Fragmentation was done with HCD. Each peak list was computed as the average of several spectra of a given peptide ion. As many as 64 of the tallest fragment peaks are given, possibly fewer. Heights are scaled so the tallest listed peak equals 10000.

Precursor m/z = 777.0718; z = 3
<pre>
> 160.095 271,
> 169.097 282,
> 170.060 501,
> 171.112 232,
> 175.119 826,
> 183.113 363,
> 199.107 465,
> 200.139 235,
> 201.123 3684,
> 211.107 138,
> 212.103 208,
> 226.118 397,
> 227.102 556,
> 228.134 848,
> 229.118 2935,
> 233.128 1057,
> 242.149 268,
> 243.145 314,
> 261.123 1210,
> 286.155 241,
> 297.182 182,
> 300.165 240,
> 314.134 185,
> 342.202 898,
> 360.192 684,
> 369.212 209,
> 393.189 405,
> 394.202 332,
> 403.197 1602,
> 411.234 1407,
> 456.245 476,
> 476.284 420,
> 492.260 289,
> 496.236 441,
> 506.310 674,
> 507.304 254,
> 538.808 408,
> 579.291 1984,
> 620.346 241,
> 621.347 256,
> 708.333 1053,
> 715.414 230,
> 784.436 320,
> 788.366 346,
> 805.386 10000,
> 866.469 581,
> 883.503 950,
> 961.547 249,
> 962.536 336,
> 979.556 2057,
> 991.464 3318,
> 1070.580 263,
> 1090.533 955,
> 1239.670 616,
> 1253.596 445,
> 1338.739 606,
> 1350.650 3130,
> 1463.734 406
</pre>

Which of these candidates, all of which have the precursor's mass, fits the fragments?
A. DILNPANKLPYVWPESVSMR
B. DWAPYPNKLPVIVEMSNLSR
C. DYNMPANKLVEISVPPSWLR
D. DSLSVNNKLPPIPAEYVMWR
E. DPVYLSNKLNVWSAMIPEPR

A. Matched b and y fragment ions: 21 for A, 1 for B, 1 for C, 2 for D and 1 for E.

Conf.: 0.99
Explained peaks:
- 805.386: y7
- 201.123: a2
- 991.464: y8
- 1350.650: y11
- 229.118: b2
- 979.556: b9
- 579.291: y5
- 403.197: y7++
- 411.234: int(PANK)
- 261.123: int(PY)
- 233.128: int(PY-CO)
- 708.333: y6
- 1090.533: y9
- 342.202: b3
- 228.134: int(LN)
- 175.119: y1
- 360.192: int(PYV)
- 1239.670: b11
- 1338.739: b12
- 866.469: b8
- 227.102: int(PE)
- 456.245: b4
- 199.107: int(PE-CO)
- 1253.596: y10
- 496.236: y8++
- 538.808: b10++
- 1463.734: y12
- 393.189: y3
- 788.366: y7-NH3
- 962.536: b9-NH3
- 243.145: int(NK)
- 492.260: y4
- 169.097: int(PA)
- 961.547: b9-H2O
- 286.155: int(VW)
- 200.139: int(LN-CO)
- 212.103: int(NP)
- 314.134: int(PES)
- 211.107: b2-H2O